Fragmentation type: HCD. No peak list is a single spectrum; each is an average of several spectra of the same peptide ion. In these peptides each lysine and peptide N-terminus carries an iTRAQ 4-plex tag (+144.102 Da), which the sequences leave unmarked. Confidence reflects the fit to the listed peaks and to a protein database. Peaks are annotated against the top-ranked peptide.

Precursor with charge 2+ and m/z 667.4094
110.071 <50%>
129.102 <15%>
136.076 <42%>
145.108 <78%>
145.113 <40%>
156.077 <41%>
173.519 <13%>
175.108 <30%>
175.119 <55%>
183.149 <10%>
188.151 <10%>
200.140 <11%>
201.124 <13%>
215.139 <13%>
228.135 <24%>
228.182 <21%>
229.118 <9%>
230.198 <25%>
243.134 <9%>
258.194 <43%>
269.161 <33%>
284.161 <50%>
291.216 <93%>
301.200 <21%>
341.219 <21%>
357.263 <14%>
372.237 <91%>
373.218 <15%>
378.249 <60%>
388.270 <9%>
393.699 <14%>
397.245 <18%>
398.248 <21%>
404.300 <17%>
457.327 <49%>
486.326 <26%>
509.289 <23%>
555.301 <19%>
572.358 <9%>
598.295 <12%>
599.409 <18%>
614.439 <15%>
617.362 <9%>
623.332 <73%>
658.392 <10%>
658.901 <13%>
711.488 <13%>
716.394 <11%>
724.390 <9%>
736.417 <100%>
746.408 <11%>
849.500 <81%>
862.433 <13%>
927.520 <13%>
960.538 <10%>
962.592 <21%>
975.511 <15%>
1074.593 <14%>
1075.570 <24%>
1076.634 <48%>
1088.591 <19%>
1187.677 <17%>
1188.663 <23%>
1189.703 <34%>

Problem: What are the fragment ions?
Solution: cleaved tag 145.11, int(NI-CO) 200.14, int(NI) 228.14, a1 230.20, b1 258.19, y1 291.22, int(NII) 341.22, b2 372.24, y2 378.25, a3 457.33, y3 509.29, y4 623.33, precursor-NH3^2+ 658.90, b5 711.49, y5 736.42, y6 849.50, y7 962.59, y8 1076.63

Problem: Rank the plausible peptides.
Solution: INIIINMSK
Match confidence: secure